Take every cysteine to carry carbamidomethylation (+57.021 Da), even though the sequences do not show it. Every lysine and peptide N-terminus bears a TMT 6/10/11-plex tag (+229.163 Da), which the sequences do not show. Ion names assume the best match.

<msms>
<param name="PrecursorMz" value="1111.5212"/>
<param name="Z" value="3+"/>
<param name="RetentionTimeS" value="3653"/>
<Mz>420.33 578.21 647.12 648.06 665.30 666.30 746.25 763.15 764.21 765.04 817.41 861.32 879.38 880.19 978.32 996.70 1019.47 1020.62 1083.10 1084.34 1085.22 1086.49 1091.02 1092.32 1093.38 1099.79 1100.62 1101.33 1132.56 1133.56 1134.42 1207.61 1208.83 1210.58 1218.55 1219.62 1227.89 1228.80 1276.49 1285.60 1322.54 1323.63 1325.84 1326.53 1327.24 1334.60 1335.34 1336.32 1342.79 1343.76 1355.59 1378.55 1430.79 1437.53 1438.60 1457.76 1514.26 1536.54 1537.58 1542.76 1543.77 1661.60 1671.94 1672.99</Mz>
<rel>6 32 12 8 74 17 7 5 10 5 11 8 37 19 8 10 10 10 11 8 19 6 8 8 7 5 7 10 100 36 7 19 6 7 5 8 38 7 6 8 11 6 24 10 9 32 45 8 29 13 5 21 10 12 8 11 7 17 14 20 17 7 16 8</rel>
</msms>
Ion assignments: 1132.56: b9 | 665.30: y6 | 1227.89: b20^2 | 879.38: y8 | 1133.56: b9 13C | 1334.60: b22^2 | 578.21: y5 | 1342.79: b11 | 1325.84: b22-H2O^2 or b11-NH3 | 1542.76: b13 | 880.19: y8 13C | 1207.61: y11 | 1543.77: b13 13C | 666.30: y6 13C | 1671.94: b14 | 1343.76: b11 13C | 817.41: b6 | 1101.33: y19^2 | 1019.47: b8 | 764.21: y7 | 1672.99: b14 13C | 978.32: y9 | 861.32: y8-H2O | 1661.60: y14 | 420.33: y3 | 1218.55: b20-H2O^2 | 765.04: y7 13C
Hits:
#1 LMSANASDLPLSIECFM(ox)NDVDVSGTMNR (confidence 0.99)
Molecular formula: C135[13C]4H227N36[15N]O49S4; Precursor mass error: +0.7 ppm; Intensity explained: 62%; Source protein: Heat shock 70 kDa protein 4 (HSPA4, P34932); Position in protein: 276-303; Protein's organism: Homo sapiens; Neutral mass: 3331.542 Da; Residues whose order the peaks leave open: L1-A6, S7-D8, P10-L11, S12-I13, C15-M17, N18-D19, G24-T25, M26-R28

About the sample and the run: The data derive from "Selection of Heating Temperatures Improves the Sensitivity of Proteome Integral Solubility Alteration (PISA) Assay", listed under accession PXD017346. Taxonomy: Homo sapiens. The sample: material: cell line lysate. Protein digestion was performed with trypsin. Recorded with CID fragmentation (instrument: Orbitrap Fusion). The fragment scans are low resolution (about ±0.5 m/z).